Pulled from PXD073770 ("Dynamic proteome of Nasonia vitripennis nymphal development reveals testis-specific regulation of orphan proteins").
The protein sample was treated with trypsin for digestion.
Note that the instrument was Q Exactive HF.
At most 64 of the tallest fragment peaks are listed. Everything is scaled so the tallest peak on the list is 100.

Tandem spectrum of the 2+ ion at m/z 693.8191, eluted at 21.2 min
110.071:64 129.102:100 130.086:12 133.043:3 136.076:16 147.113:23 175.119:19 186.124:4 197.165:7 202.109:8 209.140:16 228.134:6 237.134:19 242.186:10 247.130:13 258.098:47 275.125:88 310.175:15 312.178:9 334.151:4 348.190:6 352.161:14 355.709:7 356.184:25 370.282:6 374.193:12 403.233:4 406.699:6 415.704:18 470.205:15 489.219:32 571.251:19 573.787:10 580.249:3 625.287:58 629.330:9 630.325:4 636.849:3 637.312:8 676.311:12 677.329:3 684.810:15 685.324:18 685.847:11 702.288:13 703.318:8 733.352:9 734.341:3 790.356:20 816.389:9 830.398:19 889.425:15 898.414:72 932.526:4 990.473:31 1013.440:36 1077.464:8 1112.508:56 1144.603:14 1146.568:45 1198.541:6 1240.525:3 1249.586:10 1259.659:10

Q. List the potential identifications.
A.
  HHVDPVMTC[+57.0215]YK | 0.99

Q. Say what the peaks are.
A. 110.071 (immonium H), 129.102 (y1-H2O), 130.086 (y1-NH3), 133.043 (immonium C(cam)), 136.076 (immonium Y), 147.113 (y1), 209.140 (internal-HV-CO), 237.134 (internal-HV), 247.130 (a2), 275.125 (b2), 310.175 (y2), 352.161 (internal-HVD), 356.184 (b3-H2O), 374.193 (b3), 470.205 (y3), 489.219 (b4), 571.251 (y4), 625.287 (y10++), 684.810 (prec-H2O++), 702.288 (y5), 816.389 (b7), 898.414 (y7), 1013.440 (y8), 1077.464 (b9), 1112.508 (y9), 1240.525 (b10)
Another precursor seems to contribute: KIGVTVSYNNHR, charge 2, m/z 694.37; its peaks: 175.119 (y1), 242.186 (b2), 312.178 (y2), 790.356 (y6), 889.425 (y7), 990.473 (y8), 1146.568 (y10)